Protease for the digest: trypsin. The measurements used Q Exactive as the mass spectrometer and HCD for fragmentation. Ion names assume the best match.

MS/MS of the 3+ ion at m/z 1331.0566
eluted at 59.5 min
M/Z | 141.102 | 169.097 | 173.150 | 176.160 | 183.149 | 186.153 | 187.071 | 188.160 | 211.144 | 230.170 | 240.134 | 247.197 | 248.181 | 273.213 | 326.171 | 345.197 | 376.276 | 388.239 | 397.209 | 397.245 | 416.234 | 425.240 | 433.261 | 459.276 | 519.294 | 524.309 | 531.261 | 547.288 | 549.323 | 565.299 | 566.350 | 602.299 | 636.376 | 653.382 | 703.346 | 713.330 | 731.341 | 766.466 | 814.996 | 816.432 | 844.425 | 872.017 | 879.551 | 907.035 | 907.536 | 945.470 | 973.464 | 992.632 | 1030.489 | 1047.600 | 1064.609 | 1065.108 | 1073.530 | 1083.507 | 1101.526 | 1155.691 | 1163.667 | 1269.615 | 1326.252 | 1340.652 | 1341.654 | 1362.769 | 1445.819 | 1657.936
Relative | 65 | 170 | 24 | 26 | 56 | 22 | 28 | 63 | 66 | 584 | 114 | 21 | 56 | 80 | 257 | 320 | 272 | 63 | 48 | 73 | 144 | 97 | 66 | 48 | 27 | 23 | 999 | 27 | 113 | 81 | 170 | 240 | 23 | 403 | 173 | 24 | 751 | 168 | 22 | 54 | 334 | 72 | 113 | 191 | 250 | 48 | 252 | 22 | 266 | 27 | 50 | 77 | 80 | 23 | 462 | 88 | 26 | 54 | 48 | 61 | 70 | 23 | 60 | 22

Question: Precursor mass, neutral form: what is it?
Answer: The m/z less the proton mass (1.00728), all multiplied by 3, is 3990.148 Da.

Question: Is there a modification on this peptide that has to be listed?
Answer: Yes. Modification list: a TMT 6/10/11-plex tag on the N-terminus, a TMT 6/10/11-plex tag on K23, oxidation to kynurenine on W30 and a TMT 6/10/11-plex tag on K31.

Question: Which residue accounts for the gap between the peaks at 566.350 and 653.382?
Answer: Between the peaks lies a gap of 87.032, matching serine (S), for which the residue mass is 87.032.

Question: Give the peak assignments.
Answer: 531.261 -> b3, 731.341 -> b5, 230.170 -> whole tag, 1101.526 -> b9, 653.382 -> y3, 844.425 -> b6, 345.197 -> b1, 376.276 -> y1, 1030.489 -> b8, 326.171 -> internal PLD, 973.464 -> b7, 907.536 -> y11^2 M+1, 602.299 -> b4, 907.035 -> y11^2, 703.346 -> a5, 566.350 -> y2, 169.097 -> internal AP, 766.466 -> y4, 416.234 -> b2, 240.134 -> internal APA, 879.551 -> y5, 549.323 -> y2-NH3, 425.240 -> internal PLDV, 1155.691 -> y7, 565.299 -> internal PAAPLD, 1073.530 -> a9, 1065.108 -> y14^2 M+1, 1341.654 -> b12 M+1, 211.144 -> internal PL, 141.102 -> internal AP-CO, 388.239 -> a2, 1340.652 -> b12, 1445.819 -> y22^2, 183.149 -> internal PL-CO, 1269.615 -> b11, 816.432 -> a6, 1064.609 -> y14^2, 1326.252 -> y19^2, 397.209 -> internal APLD, 945.470 -> a7, 187.071 -> internal AD, 1163.667 -> y16^2, 713.330 -> b5-H2O, 524.309 -> internal PLDVV, 1083.507 -> b9-H2O, 992.632 -> y6

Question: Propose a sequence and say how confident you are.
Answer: (tmt)-DADAEIEGAPAAPLDVVSLDANK(tmt)DYIIISW(kyn)K(tmt)
Reliability: highly likely, 90%

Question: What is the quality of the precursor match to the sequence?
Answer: Compared with the calculated m/z (1331.0555), the error amounts to +0.8 ppm.

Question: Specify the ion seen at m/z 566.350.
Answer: It is y2 at m/z 566.350: the last 2 residues (WK), charge 1+.

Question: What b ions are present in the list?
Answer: b1, b2, b3, b4, b5, b6, b7, b8, b9, b11 and b12.

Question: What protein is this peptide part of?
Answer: Myomesin-1 (Myom1, Q62234), residues 481 to 511.